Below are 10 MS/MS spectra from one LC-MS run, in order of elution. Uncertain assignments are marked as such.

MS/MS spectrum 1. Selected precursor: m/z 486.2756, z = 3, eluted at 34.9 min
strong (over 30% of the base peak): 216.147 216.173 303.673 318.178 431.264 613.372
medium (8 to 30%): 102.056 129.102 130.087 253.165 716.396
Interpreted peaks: {"y3+": 318.178, "y4+": 431.264, "y7+": 716.396, "b5+": 613.372, "y1-H2O+": 129.102, "y1-NH3+": 130.087, "b2-NH3+": 253.165, "Imm-E": 102.056}
Best hit: IRLTEQGEVIGNK (prob. 0.90)
Modifications: none | Error: +0.3 ppm | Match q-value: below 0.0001 | Protein: Phosphoenolpyruvate carboxylase (ppc, Q8DV10)

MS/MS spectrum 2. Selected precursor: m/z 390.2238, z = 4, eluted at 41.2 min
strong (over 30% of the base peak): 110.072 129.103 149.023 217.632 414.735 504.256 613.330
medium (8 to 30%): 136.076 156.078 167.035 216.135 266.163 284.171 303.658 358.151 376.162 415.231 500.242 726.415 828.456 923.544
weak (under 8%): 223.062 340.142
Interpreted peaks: {"y2+": 284.171, "y4+": 504.256, "b2+": 216.135, "b7+": 828.456, "b7++": 414.735, "y1-H2O+": 129.103, "y2-H2O+": 266.163, "internal GYH": 358.151, "internal DRID": 500.242, "Imm-H": 110.072, "Imm-Y": 136.076}
Best hit: SKLDRIDILGYHK (prob. 0.90)
Modifications: none | Error: -0.9 ppm | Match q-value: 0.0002 | Protein: Alpha-1,4 glucan phosphorylase (glgP, A0AAX1K2T9)

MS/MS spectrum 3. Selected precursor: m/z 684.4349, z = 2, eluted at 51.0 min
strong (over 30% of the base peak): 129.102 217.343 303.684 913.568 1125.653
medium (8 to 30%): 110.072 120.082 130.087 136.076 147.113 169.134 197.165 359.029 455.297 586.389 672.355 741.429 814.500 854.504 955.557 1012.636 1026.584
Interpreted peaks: {"y1+": 147.113, "y6+": 586.389, "y8+": 814.500, "y9+": 913.568, "y10+": 1012.636, "b4+": 455.297, "y1-H2O+": 129.102, "y1-NH3+": 130.087}
Best hit: INKVVVEGVAIVK (prob. 0.90)
Modifications: none | Error: +0.3 ppm | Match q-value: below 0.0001 | Protein: Large ribosomal subunit protein uL24 (rplX, Q8DS24)

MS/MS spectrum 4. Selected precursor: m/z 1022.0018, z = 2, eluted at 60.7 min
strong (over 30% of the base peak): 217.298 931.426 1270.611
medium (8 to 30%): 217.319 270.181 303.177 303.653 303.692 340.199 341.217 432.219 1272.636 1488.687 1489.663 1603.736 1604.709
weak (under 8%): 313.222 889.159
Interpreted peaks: {"y2+": 303.177, "y3+": 432.219, "y7+": 931.426, "y10+": 1270.611, "y12+": 1488.687, "b3+": 270.181, "b4+": 341.217, "a4+": 313.222, "internal PNK": 340.199}
Best hit: VGIAVDSMPNKPWTDEQR (prob. 0.90)
Modifications: none | Error: -0.0 ppm | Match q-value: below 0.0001 | Protein: DNA-directed RNA polymerase subunit beta' (rpoC, Q8DS47)

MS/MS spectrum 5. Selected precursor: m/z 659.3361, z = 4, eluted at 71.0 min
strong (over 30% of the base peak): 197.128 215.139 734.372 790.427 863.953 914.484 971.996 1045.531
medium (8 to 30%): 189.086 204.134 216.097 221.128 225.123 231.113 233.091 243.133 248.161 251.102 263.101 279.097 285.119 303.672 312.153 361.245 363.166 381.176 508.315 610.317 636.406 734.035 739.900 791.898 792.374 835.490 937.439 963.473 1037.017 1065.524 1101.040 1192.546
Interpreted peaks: {"y2+": 248.161, "y3+": 361.245, "y4+": 508.315, "y5+": 636.406, "y7+": 835.490, "y12++": 739.900, "y13++": 790.427, "y14++": 863.953, "y15++": 914.484, "y16++": 971.996, "y17++": 1045.531, "b2+": 243.133, "y16-NH3++": 963.473, "y17-NH3++": 1037.017, "y18-NH3++": 1101.040, "b2-H2O+": 225.123, "b3-H2O+": 312.153, "a2+": 215.139, "internal SQ": 216.097, "internal FD": 263.101, "internal SQF": 363.166}
Best hit: ELSSQFDTFTTRQEEAQKFITK (prob. 0.90)
Modifications: none | Error: +6.8 ppm | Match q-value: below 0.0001 | Protein: Aminoacyltransferase FemA (IGS65_004445, A0AAX1K4X7)

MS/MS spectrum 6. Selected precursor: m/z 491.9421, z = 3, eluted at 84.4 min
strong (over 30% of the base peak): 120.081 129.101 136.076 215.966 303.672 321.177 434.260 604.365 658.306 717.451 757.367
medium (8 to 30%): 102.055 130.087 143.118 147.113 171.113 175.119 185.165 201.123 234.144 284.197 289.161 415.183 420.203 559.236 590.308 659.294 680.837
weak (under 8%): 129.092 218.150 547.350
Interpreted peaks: {"y1+": 147.113, "y2+": 234.144, "y3+": 321.177, "y4+": 434.260, "y5+": 547.350, "y6+": 604.365, "y7+": 717.451, "b5+": 559.236, "b6+": 658.306, "b7+": 757.367, "y1-H2O+": 129.101, "y1-NH3+": 130.087, "internal LG-CO": 143.118, "internal LG": 171.113, "internal LS": 201.123, "internal LGL": 284.197, "internal DAEV": 415.183, "Imm-E": 102.055}
Best hit: DKDAEVVLGLLSSK (prob. 0.99)
Modifications: none | Error: -2.8 ppm | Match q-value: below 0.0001 | Protein: Cobalamin-independent methionine synthase II family protein (IGS65_001245, A0AAX1K2Z1)

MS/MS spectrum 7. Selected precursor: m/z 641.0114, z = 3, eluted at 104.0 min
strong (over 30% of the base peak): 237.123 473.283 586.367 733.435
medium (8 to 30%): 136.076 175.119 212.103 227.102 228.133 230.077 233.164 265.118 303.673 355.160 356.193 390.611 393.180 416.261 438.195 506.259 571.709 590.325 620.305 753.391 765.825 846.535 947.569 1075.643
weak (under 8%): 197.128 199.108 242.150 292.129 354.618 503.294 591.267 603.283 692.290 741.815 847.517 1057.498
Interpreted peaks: {"y1+": 175.119, "y4+": 416.261, "y5+": 473.283, "y6+": 586.367, "y7+": 733.435, "y9+": 947.569, "b2+": 265.118, "b3+": 393.180, "b4+": 506.259, "b5+": 620.305, "b5-NH3+": 603.283, "b9-H2O+": 1057.498, "a2+": 237.123, "internal PE-CO": 199.108, "internal NP": 212.103, "internal PE": 227.102, "internal LN": 228.133, "internal QL": 242.150, "internal YQ": 292.129, "internal PEQ": 355.160, "internal QLN": 356.193, "Imm-Y": 136.076}
Best hit: TYQLNPEQTLFLGGLAR (prob. 0.99)
Modifications: none | Error: +1.0 ppm | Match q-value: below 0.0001 | Protein: GTP-binding protein (SMU_1801c, Q8DSI4)

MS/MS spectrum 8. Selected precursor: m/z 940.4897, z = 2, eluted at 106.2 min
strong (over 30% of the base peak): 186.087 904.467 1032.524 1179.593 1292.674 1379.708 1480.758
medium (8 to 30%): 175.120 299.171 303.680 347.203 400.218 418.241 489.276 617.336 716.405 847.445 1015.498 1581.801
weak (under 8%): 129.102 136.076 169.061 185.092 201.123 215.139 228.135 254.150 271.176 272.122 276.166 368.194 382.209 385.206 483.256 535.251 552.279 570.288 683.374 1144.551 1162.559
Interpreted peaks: {"y1+": 175.120, "y2+": 276.166, "y3+": 347.203, "y4+": 418.241, "y5+": 489.276, "y6+": 617.336, "y7+": 716.405, "y8+": 847.445, "y9+": 904.467, "y10+": 1032.524, "y11+": 1179.593, "y12+": 1292.674, "y13+": 1379.708, "y14+": 1480.758, "y15+": 1581.801, "b2+": 186.087, "b3+": 299.171, "b4+": 400.218, "y10-NH3+": 1015.498, "y11-NH3+": 1162.559, "b2-NH3+": 169.061, "b4-H2O+": 382.209, "b5-H2O+": 483.256, "b6-H2O+": 570.288, "b7-H2O+": 683.374, "a3+": 271.176, "internal SL": 201.123, "internal IT": 215.139, "internal NI": 228.135}
Best hit: ANITTSLFQGMVQAAATR (prob. 0.99)
Modifications: none | Error: +1.4 ppm | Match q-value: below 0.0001 | Protein: DAK2 domain-containing protein (IGS65_006665, A0AAX1K0X4)

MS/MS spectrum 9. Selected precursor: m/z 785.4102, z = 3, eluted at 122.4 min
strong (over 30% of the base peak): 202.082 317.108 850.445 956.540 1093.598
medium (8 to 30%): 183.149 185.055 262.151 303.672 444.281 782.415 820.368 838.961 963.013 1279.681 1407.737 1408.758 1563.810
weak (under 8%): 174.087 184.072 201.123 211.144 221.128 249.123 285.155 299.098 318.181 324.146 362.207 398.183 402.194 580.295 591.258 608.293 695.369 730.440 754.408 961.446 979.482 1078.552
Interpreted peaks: {"y2+": 262.151, "y6+": 730.440, "y8+": 956.540, "y9+": 1093.598, "y10+": 1279.681, "y11+": 1407.737, "y13+": 1563.810, "y13++": 782.415, "y14++": 838.961, "y16++": 963.013, "b2+": 202.082, "b3+": 317.108, "y11-H2O++": 695.369, "b2-H2O+": 184.072, "b2-NH3+": 185.055, "b3-H2O+": 299.098, "a2+": 174.087, "internal TF-CO": 221.128, "internal TF": 249.123, "internal GVQ": 285.155, "internal FLG": 318.181, "internal WH": 324.146, "internal ITF": 362.207}
Best hit: NSDITFLGVQWHPELLLESR (prob. 0.99)
Modifications: none | Error: +0.9 ppm | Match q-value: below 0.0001 | Protein: Gamma-glutamyl-gamma-aminobutyrate hydrolase family protein (IGS65_002975, A0AAX1K3U5)

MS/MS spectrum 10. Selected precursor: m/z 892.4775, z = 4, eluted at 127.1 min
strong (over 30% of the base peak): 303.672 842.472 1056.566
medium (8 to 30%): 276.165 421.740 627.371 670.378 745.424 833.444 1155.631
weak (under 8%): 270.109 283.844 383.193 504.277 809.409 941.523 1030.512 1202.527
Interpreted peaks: {"y2+": 276.165, "y4+": 504.277, "y7+": 745.424, "y8+": 842.472, "y8++": 421.740, "y10+": 1056.566, "y11+": 1155.631, "b6+": 627.371, "b3-H2O+": 270.109, "b4-H2O+": 383.193}
Best hit: AESIIILPNNKNIFMAAQSAADVVDVPAAVVETR (prob. 0.60); alternatively anything else (prob. 0.40)

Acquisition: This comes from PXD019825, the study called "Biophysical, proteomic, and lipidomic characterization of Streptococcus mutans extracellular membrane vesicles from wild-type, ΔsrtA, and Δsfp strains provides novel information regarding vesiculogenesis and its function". Origin (species): Streptococcus mutans serotype C. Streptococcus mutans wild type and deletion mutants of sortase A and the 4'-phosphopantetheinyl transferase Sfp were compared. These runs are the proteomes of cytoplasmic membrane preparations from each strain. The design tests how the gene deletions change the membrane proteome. The sample: material: cytoplasmic membrane; medium: Terleckyj defined medium; genotype: wild type. The proteins were cleaved with trypsin. Measured on Q Exactive HF.